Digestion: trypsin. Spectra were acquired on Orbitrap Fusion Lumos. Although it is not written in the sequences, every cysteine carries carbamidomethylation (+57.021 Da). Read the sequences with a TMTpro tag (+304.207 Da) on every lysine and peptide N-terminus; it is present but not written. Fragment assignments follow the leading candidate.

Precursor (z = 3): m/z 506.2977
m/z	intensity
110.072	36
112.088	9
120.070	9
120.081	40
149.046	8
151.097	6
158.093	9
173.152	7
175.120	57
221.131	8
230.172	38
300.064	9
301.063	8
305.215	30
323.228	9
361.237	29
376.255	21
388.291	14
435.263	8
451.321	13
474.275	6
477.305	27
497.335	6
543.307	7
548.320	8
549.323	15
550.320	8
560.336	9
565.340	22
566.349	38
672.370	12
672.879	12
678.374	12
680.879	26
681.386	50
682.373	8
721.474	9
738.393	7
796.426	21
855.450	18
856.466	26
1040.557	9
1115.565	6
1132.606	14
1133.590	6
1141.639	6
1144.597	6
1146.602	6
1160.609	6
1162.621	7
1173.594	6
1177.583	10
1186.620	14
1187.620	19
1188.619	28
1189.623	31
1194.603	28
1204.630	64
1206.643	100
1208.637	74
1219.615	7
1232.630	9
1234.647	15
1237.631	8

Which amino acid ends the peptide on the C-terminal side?
R, that is, arginine.

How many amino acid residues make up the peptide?
It has 8 residues.

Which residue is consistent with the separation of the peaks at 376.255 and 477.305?
Gap: 101.050 | Match: threonine (T) | Residue mass: 101.048

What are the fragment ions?
- 175.120: y1 +R
- 721.474: y3 +NK
- 361.237: y3^2
- 1141.639: y7
- 376.255: b1 +A
- 477.305: b2 +T
- 681.386: b4 +FG
- 796.426: b5 +D
- 158.093: y1-NH3
- 112.088: Imm-R-NH3
- 120.081: Imm-F
- 305.215: tag ion

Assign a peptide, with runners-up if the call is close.
ATFGDNKR - probable

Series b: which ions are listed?
b1, b2, b4 and b5.

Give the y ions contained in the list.
y1, y3 and y7.